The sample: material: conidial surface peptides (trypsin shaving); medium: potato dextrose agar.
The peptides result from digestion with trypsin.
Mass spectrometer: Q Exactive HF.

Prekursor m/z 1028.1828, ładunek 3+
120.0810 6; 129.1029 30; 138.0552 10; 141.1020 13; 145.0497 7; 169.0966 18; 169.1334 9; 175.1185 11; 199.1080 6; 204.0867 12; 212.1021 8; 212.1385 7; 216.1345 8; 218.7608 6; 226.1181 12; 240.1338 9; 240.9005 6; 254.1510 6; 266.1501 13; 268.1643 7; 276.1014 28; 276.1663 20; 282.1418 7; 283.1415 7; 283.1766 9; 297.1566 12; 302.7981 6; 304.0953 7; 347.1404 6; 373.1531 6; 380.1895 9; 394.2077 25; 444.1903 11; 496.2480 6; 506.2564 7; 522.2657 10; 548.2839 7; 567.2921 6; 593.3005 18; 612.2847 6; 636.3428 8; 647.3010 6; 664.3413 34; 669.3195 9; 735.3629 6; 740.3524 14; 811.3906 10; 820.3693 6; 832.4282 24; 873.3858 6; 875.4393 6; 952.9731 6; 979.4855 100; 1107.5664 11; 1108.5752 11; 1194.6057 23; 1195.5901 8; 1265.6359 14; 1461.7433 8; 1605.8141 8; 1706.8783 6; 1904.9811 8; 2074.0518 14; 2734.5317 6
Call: AGM[+15.9949]APPAQQAAPAPTTSGPVASKPAAAYTETR
Chance of being right: 99%
Next best: nothing close
Formula: C132H212N38O45S; Calculated monoisotopic mass: 3081.5189 Da; Explained intensity: 61%; Cleavages seen: 18 of 31; Neutral mass: 3081.527 Da; Order not shown by the fragments: A1-M3, P6-A7, Q9-A13, P14-T15, S17-G18, P19-V20, P24-A25, T29-E30
Peak assignments: y1 = 175.12; y2 = 276.17; y4 = 506.26; y5 = 669.32; y7 = 811.39; y9 = 979.49; y10 = 1107.57; y11 = 1194.61; y12 = 1265.64; y14 = 1461.74; y16 = 1605.81; y17 = 1706.88; y19 = 1904.98; y19++ = 952.97; b3 = 276.10; b4 = 347.14; b5 = 444.19; b7 = 612.28; b8 = 740.35; b3-CH4SO = 212.10; b4-CH4SO = 283.14; b5-CH4SO = 380.19; b7-CH4SO = 548.28; b10-CH4SO = 875.44; internal-AAP = 240.13; internal-GPV = 254.15; internal-APP = 266.15; internal-PVA = 268.16; internal-PAQ = 297.16; internal-GM[+15.9949]AP = 373.15; internal-PPAQ = 394.21; internal-PAQQA = 496.25; internal-PPAQQ = 522.27; internal-PAQQAA = 567.29; internal-PPAQQA = 593.30; y10 isotope = 1108.58